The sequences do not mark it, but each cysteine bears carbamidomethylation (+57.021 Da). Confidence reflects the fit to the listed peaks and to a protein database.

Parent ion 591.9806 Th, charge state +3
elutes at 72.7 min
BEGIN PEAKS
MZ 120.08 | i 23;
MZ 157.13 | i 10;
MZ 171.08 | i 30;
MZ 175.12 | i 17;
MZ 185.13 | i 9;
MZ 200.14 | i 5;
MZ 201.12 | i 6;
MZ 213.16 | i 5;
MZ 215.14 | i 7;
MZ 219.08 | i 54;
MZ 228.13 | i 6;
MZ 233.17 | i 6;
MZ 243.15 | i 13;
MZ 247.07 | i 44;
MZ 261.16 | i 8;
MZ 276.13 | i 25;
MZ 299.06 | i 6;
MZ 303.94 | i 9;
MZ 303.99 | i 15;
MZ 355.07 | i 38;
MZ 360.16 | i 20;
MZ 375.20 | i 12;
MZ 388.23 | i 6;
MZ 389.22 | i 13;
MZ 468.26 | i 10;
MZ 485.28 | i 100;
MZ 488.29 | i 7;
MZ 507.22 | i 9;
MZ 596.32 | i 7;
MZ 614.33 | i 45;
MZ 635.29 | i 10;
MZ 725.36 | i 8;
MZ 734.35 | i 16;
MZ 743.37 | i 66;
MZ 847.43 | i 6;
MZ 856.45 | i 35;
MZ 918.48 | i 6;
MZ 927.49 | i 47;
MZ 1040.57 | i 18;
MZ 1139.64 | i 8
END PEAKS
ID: DMLFQVLALEEPNVR
Estimated confidence: 99%
Modifications: none | Formula: C79H128N20O24S | Calculated mass: 1772.9131 Da | Explained intensity: 86% | Bond coverage: 12 of 14 | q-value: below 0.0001 | Source protein: Sepiapterin reductase (SPR, P35270) | Order not fixed by the main ion series: D1-M2, N13-V14
Interpreted peaks:
ion	m/z
y1 +R	175.12
y3 +NV	388.23
y4 +P	485.28
y4++	243.15
y5 +E	614.33
y6 +E	743.37
y7 +L	856.45
y8 +A	927.49
y9 +L	1040.57
y10 +V	1139.64
b2 +DM	247.07
b3 +L	360.16
b4 +F	507.22
b5 +Q	635.29
b6 +V	734.35
b7 +L	847.43
b8 +A	918.48
y4-NH3	468.26
y5-H2O	596.32
y6-H2O	725.36
a2	219.08
int LA-CO	157.13
int LA	185.13
int QV-CO	200.14
int VL	213.16
int QV	228.13
int LF-CO	233.17
int LF	261.16
int FQ	276.13
int FQV	375.20
int LFQ	389.22
int LFQV	488.29
immonium F	120.08

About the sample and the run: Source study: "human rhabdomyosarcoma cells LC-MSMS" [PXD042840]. Sample species: Homo sapiens. The sample: run type: blank. Peptides were generated by digestion with trypsin. Spectra from Q Exactive HF, fragmentation method HCD.